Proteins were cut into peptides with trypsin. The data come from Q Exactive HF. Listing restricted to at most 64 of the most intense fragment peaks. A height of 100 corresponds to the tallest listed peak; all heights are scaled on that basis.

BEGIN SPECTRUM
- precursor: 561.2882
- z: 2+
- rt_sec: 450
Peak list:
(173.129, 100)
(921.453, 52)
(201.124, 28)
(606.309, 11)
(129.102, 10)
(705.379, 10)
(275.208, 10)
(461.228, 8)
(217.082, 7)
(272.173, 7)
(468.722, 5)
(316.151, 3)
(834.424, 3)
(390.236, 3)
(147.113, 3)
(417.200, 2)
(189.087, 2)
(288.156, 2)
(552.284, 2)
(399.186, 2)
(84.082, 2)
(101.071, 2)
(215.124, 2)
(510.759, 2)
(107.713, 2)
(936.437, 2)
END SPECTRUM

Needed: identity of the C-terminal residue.
Lysine (K)

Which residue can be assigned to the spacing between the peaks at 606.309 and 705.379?
The observed gap, 99.070, agrees with the residue mass of valine (V), 99.068.

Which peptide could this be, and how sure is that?
TVSEVTDDKK
Chance of being right: 0.99

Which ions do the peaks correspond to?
{"Imm-K-NH3": 84.082, "y1-H2O": 129.102, "y1": 147.113, "a2": 173.129, "int SE-CO": 189.087, "b2": 201.124, "int SE": 217.082, "y2": 275.208, "b3": 288.156, "int VSE": 316.151, "y3": 390.236, "b4-H2O": 399.186, "b4": 417.200, "y8 2+": 461.228, "prec-H2O 2+": 552.284, "y5": 606.309, "y6": 705.379, "y7": 834.424, "y8": 921.453}

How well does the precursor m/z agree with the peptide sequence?
Using the theoretical m/z of 561.2879, one obtains an error of +0.6 ppm.

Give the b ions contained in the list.
b2, b3 and b4.

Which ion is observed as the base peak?
m/z 173.129 = a2; the first 2 residues (TV), charge 1+, minus CO.